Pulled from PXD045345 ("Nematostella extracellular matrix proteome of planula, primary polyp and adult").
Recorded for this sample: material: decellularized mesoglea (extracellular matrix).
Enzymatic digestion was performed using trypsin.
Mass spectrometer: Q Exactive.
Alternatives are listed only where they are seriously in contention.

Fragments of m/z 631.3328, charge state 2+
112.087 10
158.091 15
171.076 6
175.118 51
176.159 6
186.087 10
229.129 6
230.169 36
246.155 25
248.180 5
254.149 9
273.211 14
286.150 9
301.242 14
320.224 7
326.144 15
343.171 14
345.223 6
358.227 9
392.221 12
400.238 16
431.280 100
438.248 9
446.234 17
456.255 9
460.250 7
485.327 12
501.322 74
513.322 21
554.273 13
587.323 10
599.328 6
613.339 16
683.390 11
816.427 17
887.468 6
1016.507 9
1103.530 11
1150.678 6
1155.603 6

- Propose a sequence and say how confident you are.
  [TMT6plex]-QTLEDAEAR
Assignment confidence: 99%

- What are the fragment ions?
  112.087 (imm R-NH3), 158.091 (y1-NH3), 175.118 (y1), 229.129 (y2-NH3), 230.169 (cleaved tag), 246.155 (y2), 358.227 (b1), 431.280 (a2), 446.234 (y4), 683.390 (b4-H2O), 816.427 (b5), 887.468 (b6), 1016.507 (b7)